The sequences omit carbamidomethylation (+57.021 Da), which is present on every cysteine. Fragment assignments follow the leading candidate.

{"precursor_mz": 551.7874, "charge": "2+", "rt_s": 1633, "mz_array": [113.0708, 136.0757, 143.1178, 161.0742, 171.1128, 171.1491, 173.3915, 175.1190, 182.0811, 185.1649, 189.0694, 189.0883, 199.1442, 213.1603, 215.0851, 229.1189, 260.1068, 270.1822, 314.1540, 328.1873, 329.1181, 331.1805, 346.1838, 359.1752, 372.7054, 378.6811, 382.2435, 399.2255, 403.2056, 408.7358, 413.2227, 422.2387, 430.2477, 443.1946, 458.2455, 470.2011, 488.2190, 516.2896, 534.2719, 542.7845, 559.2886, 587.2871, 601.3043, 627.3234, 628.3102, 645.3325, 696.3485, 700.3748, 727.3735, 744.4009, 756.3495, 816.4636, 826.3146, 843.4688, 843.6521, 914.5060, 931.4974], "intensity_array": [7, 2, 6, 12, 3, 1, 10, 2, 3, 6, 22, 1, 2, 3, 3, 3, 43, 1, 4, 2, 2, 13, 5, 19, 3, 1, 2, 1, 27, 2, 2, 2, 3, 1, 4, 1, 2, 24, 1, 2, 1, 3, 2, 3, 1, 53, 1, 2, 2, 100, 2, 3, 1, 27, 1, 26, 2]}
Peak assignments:
mz,ion
175.1190,y1
346.1838,y3
403.2056,y4
516.2896,y5
645.3325,y6
744.4009,y7
372.7054,y7(2+)
843.4688,y8
422.2387,y8(2+)
914.5060,y9
189.0694,b2
260.1068,b3
359.1752,b4
458.2455,b5
587.2871,b6
700.3748,b7
627.3234,y6-18
628.3102,y6-17
727.3735,y7-17
161.0742,a2
331.1805,a4
430.2477,a5
559.2886,a6
542.7845,prec-18(2+)
143.1178,internal AV-28
171.1128,internal AV
171.1491,internal VV-28
199.1442,internal VV
229.1189,internal VE
270.1822,internal AVV
328.1873,internal VVE
399.2255,internal AVVE
Hits: {"GMAVVELGGNR": "secure, 99%"}
PTMs: none | Chemical formula: C45H79N15O15S | Monoisotopic mass: 1101.5601 Da | Bonds covered: 8 of 10 | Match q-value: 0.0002 | Protein's organism: Ferrimicrobium acidiphilum | Observed mass: 1101.560 Da | Order not fixed by the main ion series: G1-M2, G9-N10

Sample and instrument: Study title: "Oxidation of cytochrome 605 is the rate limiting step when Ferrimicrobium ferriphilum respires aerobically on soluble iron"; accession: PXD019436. Organism of origin: Ferrimicrobium acidiphilum DSM 19497. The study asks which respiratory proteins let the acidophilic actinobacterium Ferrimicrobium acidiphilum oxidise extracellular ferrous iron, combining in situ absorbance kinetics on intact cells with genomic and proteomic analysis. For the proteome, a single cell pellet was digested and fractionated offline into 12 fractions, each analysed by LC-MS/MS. Sample conditions: run type: fraction series; strain: DSM 19497; material: cells; fraction: basic reverse phase fraction 07. Protease for the digest: trypsin. Which instrument and fragmentation? Orbitrap Fusion and HCD.